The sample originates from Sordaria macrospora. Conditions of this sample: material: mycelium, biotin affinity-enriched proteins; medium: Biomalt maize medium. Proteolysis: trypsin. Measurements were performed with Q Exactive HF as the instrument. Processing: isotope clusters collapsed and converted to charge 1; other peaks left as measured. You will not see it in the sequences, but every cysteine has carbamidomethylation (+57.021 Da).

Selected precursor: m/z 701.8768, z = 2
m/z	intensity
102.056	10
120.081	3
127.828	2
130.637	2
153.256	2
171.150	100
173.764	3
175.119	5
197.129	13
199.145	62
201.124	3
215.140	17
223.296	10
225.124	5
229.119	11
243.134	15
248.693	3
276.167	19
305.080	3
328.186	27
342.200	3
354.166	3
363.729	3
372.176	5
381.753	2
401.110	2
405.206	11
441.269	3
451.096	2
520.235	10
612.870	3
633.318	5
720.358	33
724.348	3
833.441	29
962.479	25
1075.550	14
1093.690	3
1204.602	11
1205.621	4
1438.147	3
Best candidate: VVELEISLDETR
Probability correct: 0.99
Mods: none
Chemical formula: C60H103N15O23
Theoretical neutral mass: 1401.7351 Da
Matched intensity: 87%
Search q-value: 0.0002
Source protein: Kinesin-like protein (SMACR_04781, A0A8S9A8R2)
Protein positions: 754-765
Neutral mass: 1401.739 Da
Order taken from the database: none
Ions assigned: a2 = 171.150, b2 = 199.145, y6 = 720.358, y7 = 833.441, b3 = 328.186, y8 = 962.479, y2 = 276.167, internal EL-CO = 215.140, internal EL = 243.134, y9 = 1075.550, internal VE = 229.119, y3 = 405.206, y10 = 1204.602, y4 = 520.235, imm(E) = 102.056, internal ELE = 372.176, internal EL-H2O = 225.124, y1 = 175.119, y5 = 633.318, internal VEL = 342.200, b4 = 441.269, internal IS = 201.124, internal ELE-H2O = 354.166